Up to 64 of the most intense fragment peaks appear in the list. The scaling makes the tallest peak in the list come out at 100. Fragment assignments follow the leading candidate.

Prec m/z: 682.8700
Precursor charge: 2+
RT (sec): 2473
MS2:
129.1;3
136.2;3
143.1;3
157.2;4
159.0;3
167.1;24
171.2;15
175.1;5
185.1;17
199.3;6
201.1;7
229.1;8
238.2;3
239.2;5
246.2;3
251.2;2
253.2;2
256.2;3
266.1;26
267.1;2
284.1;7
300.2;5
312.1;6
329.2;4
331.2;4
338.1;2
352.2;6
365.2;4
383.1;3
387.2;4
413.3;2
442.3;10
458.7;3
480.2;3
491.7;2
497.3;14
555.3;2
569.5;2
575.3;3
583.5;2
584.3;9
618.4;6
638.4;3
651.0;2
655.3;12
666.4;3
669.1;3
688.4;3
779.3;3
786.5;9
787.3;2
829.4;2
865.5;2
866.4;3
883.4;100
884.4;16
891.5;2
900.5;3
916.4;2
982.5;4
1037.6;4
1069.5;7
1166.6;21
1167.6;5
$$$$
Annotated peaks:
y1-18: 157.2
a2: 171.2
y1: 175.1
b2: 199.3
y3-17: 312.1
y3: 329.2
b4-18: 365.2
y9^2: 442.3
y5-17: 480.2
y5: 497.3
y6: 584.3
y7-17: 638.4
y7: 655.3
y8: 786.5
y8 13C: 787.3
y9-17: 866.4
y9: 883.4
y9 13C: 884.4
y10: 982.5
y11: 1069.5
y12: 1166.6
y12 13C: 1167.6
Peptide matches:
1) VVPSVPMASPAPGR (secure)
Modifications: none
Molecular formula: C60H101N17O17S
Mass error: -2.0 ppm
Backbone bonds with an ion: 10 of 13
Neutral mass: 1363.725 Da
Order not shown by the fragments: P10-A11, P12-G13

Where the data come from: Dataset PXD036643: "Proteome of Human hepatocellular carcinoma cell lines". The sample under study is from Homo sapiens. Sample conditions: run type: fraction series; strain: HCCLM3; material: cultured cells; health: hepatocellular carcinoma; medium: DMEM with 10% fetal bovine serum; extract: whole-cell lysate tryptic peptides, high-pH reversed-phase fractionated; fraction: 5. Digest: trypsin. The instrument was Q Exactive HF, and the fragmentation method was HCD. MS2 resolution: low (0.5 m/z tolerance).